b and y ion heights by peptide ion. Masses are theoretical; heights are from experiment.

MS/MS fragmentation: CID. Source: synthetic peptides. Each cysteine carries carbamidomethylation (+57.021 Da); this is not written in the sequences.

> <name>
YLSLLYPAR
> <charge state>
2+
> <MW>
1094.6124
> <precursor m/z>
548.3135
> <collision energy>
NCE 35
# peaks
175.119, 2 <y1>
246.156, 1 <y2>
277.155, 22 <b2>
310.182, 1 <y5++>
343.209, 24 <y3>
364.187, 9 <b3>
410.240, 3 <y7++>
466.782, 1 <y8++>
477.271, 11 <b4>
506.272, 100 <y4>
590.355, 34 <b5>
619.356, 37 <y5>
732.440, 13 <y6>
753.418, 12 <b6>
819.472, 78 <y7>
850.471, 2 <b7>
921.508, 1 <b8>
932.556, 1 <y8>

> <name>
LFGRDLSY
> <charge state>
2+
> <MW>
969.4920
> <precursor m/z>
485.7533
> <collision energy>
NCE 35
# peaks
182.081, 29 <y1>
237.645, 1 <b4++>
261.160, 23 <b2>
269.113, 25 <y2>
295.158, 1 <b5++>
318.181, 1 <b3>
327.166, 1 <y5++>
355.677, 1 <y6++>
395.216, 9 <b7++>
429.211, 14 <y7++>
474.282, 3 <b4>
497.224, 1 <y4>
589.309, 7 <b5>
653.325, 2 <y5>
702.393, 40 <b6>
710.347, 100 <y6>
789.425, 64 <b7>
857.415, 19 <y7>

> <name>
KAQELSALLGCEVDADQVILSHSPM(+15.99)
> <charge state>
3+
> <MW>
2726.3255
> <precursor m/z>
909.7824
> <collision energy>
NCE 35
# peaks
263.106, 6 <y2>
287.618, 1 <y5++>
328.198, 1 <b3>
329.182, 1 <b6++>
344.160, 1 <y6++>
350.138, 11 <y3>
364.701, 1 <b7++>
421.243, 1 <b8++>
450.236, 1 <y8++>
457.241, 2 <b4>
477.785, 2 <b9++>
487.197, 14 <y4>
506.295, 1 <b10++>
514.266, 2 <y9++>
570.325, 9 <b5>
574.229, 26 <y5>
586.311, 1 <b11++>
607.298, 2 <y11++>
650.832, 6 <b12++>
657.357, 5 <b6>
664.811, 1 <y12++>
687.313, 32 <y6>
700.366, 4 <b13++>
714.345, 4 <y13++>
728.394, 7 <b7>
757.880, 9 <b14++>
793.398, 6 <b15++>
800.397, 27 <y7>
841.478, 15 <b8>
850.912, 8 <b16++>
858.882, 5 <y15++>
887.393, 17 <y16++>
899.466, 12 <y8>
914.941, 2 <b17++>
943.935, 7 <y17++>
954.562, 20 <b9>
964.475, 45 <b18++>
1000.477, 3 <y18++>
1011.583, 12 <b10>
1021.017, 49 <b19++>
1027.524, 4 <y9>
1035.995, 2 <y19++>
1077.559, 45 <b20++>
1079.511, 6 <y20++>
1121.075, 33 <b21++>
1142.551, 8 <y10>
1171.614, 4 <b11>
1189.605, 65 <b22++>
1200.575, 4 <y22++>
1213.588, 5 <y11>
1233.121, 100 <b23++>
1264.604, 1 <y23++>
1281.647, 9 <b24++>
1300.657, 4 <b12>
1328.615, 6 <y12>
1399.725, 3 <b13>
1427.683, 2 <y13>
1514.752, 2 <b14>
1556.726, 1 <y14>
1585.789, 2 <b15>
1700.816, 1 <b16>
1773.778, 1 <y16>

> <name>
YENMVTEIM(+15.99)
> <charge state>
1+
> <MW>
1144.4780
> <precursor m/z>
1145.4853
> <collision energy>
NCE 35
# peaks
407.156, 4 <b3>
408.180, 1 <y3>
509.228, 26 <y4>
538.197, 5 <b4>
608.296, 7 <y5>
637.265, 18 <b5>
738.313, 11 <b6>
739.336, 5 <y6>
853.379, 8 <y7>
867.355, 48 <b7>
980.439, 100 <b8>
982.422, 1 <y8>

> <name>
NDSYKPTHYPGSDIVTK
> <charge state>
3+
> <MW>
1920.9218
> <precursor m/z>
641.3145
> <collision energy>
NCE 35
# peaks
230.077, 6 <b2>
248.160, 1 <y2>
288.174, 1 <y5++>
317.109, 3 <b3>
347.229, 1 <y3>
353.164, 1 <b6++>
360.200, 1 <y7++>
408.727, 19 <y8++>
460.313, 5 <y4>
472.217, 32 <b8++>
480.173, 2 <b4>
490.258, 12 <y9++>
553.749, 52 <b9++>
558.788, 3 <y10++>
575.340, 3 <y5>
602.275, 3 <b10++>
609.312, 17 <y11++>
630.786, 3 <b11++>
657.838, 10 <y12++>
662.372, 2 <y6>
674.302, 1 <b12++>
705.320, 1 <b6>
719.393, 7 <y7>
721.886, 9 <y13++>
731.815, 8 <b13++>
788.357, 4 <b14++>
803.417, 12 <y14++>
806.368, 3 <b7>
816.446, 100 <y8>
837.892, 5 <b15++>
846.933, 22 <y15++>
888.415, 5 <b16++>
904.447, 2 <y16++>
943.427, 16 <b8>
979.509, 9 <y9>
1106.490, 8 <b9>
1116.568, 1 <y10>
1217.616, 1 <y11>
1260.564, 1 <b11>
1314.669, 1 <y12>
1347.596, 1 <b12>

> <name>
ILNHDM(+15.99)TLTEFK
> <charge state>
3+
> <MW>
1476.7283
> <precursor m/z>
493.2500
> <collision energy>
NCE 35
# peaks
147.113, 1 <y1>
212.116, 1 <y3++>
227.175, 17 <b2>
239.642, 1 <b4++>
262.639, 2 <y4++>
294.181, 32 <y2>
297.156, 2 <b5++>
319.181, 2 <y5++>
341.218, 1 <b3>
369.705, 1 <y6++>
370.673, 4 <b6++>
421.197, 9 <b7++>
423.224, 4 <y3>
443.223, 2 <y7++>
477.739, 5 <b8++>
478.277, 8 <b4>
500.736, 1 <y8++>
524.271, 52 <y4>
528.263, 2 <b9++>
592.784, 5 <b10++>
593.304, 9 <b5>
626.287, 100 <y10++>
637.356, 9 <y5>
666.319, 3 <b11++>
682.829, 48 <y11++>
738.403, 6 <y6>
740.340, 3 <b6>
841.387, 10 <b7>
885.439, 1 <y7>
954.471, 2 <b8>
1000.466, 1 <y8>
1055.519, 1 <b9>
1137.525, 1 <y9>
1184.562, 1 <b10>

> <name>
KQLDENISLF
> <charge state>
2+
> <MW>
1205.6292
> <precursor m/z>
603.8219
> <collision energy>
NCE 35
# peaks
257.161, 1 <b2>
279.170, 27 <y2>
364.682, 1 <b6++>
366.202, 22 <y3>
370.245, 8 <b3>
421.224, 6 <b7++>
464.740, 14 <b8++>
479.286, 7 <y4>
485.272, 10 <b4>
521.282, 100 <b9++>
593.329, 5 <y5>
614.314, 11 <b5>
722.372, 3 <y6>
728.357, 11 <b6>
837.399, 5 <y7>
841.441, 81 <b7>
928.473, 66 <b8>
950.483, 4 <y8>
1041.557, 82 <b9>
1078.542, 1 <y9>

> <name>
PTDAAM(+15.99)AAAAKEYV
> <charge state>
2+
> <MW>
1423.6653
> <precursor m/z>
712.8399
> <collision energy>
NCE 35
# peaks
281.150, 11 <y2>
314.135, 9 <b3>
376.203, 1 <y7++>
385.172, 9 <b4>
410.192, 3 <y3>
456.209, 7 <b5>
485.239, 1 <y9++>
508.247, 2 <b11++>
538.287, 27 <y4>
556.276, 1 <y11++>
572.769, 53 <b12++>
603.244, 10 <b6>
609.324, 26 <y5>
613.790, 4 <y12++>
654.300, 100 <b13++>
674.281, 13 <b7>
680.361, 64 <y6>
745.319, 20 <b8>
751.398, 17 <y7>
816.356, 23 <b9>
822.436, 15 <y8>
887.393, 33 <b10>
969.471, 14 <y9>
1015.488, 17 <b11>
1040.508, 9 <y10>
1111.545, 8 <y11>
1144.530, 27 <b12>
1226.572, 9 <y12>
1307.594, 2 <b13>
1327.620, 2 <y13>